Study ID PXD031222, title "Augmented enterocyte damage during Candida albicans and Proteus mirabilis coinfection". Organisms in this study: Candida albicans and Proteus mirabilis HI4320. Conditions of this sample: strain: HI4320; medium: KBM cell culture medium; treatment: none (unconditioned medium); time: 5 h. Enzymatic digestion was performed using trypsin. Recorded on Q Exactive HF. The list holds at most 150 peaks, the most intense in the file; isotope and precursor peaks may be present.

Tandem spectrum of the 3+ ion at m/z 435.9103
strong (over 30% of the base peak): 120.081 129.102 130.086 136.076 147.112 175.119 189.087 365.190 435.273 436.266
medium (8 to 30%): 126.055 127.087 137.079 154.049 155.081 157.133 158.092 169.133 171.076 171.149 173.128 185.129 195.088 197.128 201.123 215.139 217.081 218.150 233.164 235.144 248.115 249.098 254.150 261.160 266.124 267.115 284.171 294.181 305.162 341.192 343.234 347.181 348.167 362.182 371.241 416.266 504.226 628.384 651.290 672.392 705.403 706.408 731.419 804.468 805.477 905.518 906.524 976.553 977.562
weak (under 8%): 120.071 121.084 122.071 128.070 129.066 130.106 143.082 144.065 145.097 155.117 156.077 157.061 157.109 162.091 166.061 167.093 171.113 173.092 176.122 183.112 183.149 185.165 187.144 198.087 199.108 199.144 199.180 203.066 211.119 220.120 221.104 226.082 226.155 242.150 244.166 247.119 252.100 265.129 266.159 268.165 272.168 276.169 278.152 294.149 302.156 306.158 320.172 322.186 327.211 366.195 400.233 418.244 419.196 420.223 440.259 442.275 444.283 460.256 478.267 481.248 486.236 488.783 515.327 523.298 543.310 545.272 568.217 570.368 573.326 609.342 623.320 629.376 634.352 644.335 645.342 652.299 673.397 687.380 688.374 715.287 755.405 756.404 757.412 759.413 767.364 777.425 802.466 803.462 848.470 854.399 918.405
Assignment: SEIATVARPYAK
Confidence in the match: high, 99%
Modified residues: none
Formula: C58H96N16O18
Calculated monoisotopic mass: 1304.7089 Da
Precursor mass error: +0.2 ppm
Protein: ATP synthase subunit delta (atpH, B4F0E4)
Location: 2-13
Stretches of unproven order: S1-E2, A7-R8, P9-Y10
Fragment annotation: y1 at 147.112; y2 at 218.150; y4 at 478.267; y6 at 705.403; y7 at 804.468; y8 at 905.518; y9 at 976.553; y9(2+) at 488.783; b2 at 217.081; y1-H2O at 129.102; y1-NH3 at 130.086; y2-NH3 at 201.123; y4-H2O at 460.256; y6-NH3 at 688.374; a2 at 189.087; internal-VAR at 327.211; Y immonium at 136.076; y1-H2O isotope at 130.106; Y immonium isotope at 137.079; y6 isotope at 706.408; y7 isotope at 805.477; y8 isotope at 906.524; y9 isotope at 977.562